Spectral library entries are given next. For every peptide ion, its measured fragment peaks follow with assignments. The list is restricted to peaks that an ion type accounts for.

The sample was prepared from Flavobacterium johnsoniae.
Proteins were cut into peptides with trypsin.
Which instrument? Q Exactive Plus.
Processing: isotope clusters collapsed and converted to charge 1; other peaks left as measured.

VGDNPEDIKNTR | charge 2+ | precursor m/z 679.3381
129.10 79 a2
158.09 28 y1-NH3
175.12 155 y1
272.12 88 b3
276.17 35 y2
287.10 131 int. GDN
341.14 91 int. NPE
386.17 80 b4
390.21 69 y3
518.30 82 y4
631.39 137 y5
670.83 132 precursor-NH3++
746.41 148 y6
875.45 70 y7
972.51 999 y8
1069.53 106 y9-NH3
1086.55 165 y9
1258.60 233 y11
1357.67 826 precursor
Confidence: almost certain

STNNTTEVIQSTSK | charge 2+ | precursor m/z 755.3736
161.09 88 a2
189.09 187 b2
229.09 157 int. NN
231.10 76 int. TE
234.14 90 y2
422.23 385 y4
518.22 188 b5
533.26 165 y5-NH3
550.28 331 y5
595.31 81 y11-H2O++
663.37 508 y6
762.43 372 y7
891.47 346 y8
992.53 999 y9
1093.57 241 y10
1190.59 145 y11-NH3
1207.61 105 y11
Confidence: almost certain

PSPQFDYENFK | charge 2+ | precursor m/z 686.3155
101.07 81 imm Q
102.06 49 imm E
120.08 252 imm F
129.10 331 y1-H2O
130.09 97 y1-NH3
136.08 284 imm Y
147.11 177 y1
157.10 283 a2
167.08 37 b2-H2O
185.09 172 b2
198.12 96 int. PQ-CO
226.12 395 int. PQ
294.18 77 y2
373.19 70 int. PQF
391.20 35 y3-NH3
408.22 76 y3
488.21 54 int. PQFD
519.25 33 y4-H2O
536.74 50 y8-H2O++
537.26 45 y4
700.33 202 y5
815.36 190 y6
962.42 710 y7
1073.46 80 y8-NH3
1090.48 111 y8
1170.52 151 y9-NH3
1187.54 999 y9
Confidence: almost certain